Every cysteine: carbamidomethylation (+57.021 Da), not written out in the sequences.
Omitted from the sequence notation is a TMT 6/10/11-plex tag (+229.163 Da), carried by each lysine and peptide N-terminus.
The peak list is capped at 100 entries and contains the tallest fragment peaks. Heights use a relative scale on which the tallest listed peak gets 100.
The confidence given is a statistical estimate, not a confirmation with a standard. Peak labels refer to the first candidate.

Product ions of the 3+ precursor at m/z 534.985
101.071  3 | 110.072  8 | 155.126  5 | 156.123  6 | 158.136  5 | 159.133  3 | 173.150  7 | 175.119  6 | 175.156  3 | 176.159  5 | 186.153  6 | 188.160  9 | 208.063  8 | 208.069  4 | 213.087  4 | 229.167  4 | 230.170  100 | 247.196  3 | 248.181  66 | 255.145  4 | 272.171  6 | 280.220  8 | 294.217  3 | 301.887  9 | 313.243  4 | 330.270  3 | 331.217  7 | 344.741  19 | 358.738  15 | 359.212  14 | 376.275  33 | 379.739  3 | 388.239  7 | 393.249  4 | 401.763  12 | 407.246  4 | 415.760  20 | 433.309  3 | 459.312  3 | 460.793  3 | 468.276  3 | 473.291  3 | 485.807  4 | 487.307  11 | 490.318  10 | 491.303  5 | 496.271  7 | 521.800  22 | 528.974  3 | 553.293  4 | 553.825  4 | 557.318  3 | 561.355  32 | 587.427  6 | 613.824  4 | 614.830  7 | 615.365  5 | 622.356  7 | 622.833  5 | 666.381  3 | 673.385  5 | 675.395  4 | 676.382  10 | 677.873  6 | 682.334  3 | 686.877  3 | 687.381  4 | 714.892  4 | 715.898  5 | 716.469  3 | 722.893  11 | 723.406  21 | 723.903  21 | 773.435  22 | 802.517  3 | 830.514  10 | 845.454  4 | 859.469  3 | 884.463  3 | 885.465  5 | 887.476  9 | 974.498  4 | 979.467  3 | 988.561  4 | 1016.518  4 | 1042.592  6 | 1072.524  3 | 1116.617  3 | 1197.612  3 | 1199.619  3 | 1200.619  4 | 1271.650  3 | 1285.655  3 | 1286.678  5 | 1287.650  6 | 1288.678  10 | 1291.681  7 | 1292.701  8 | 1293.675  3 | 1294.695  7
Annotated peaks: y1+ at 376.275, y2+ at 490.318, y3+ at 561.355, y4+ at 676.382, y5+ at 773.435, y6+ at 887.476, y7+ at 1016.518, b1+ at 587.427, b1++ at 294.217, b2+ at 716.469, b2++ at 358.738, b3+ at 830.514, b3++ at 415.760, b5+ at 1042.592, b5++ at 521.800, b6++ at 557.318, y2-NH3+ at 473.291, b3-NH3++ at 407.246, a3+ at 802.517, whole tag at 230.170
Rank 1: KENPN(deam)ANK (0.98)
Modified residues: deamidation on N5 | Elemental formula: C61[13C]12H122N15[15N]3O21 | Theoretical neutral mass: 1601.9346 Da | Intensity explained: 38% | Bonds covered: 7 of 7 | Protein match: Myosin-6 (Myh6, Q02566) | Measured neutral mass: 1601.933 Da

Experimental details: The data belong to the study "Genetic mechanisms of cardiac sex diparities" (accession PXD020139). Sampled organism(s): Mus musculus. Sample conditions: material: heart; mixed conditions: sexes and strains or genotypes in one TMT set; fraction: 3. Cleavage enzyme: trypsin. These are HCD spectra acquired on Q Exactive HF.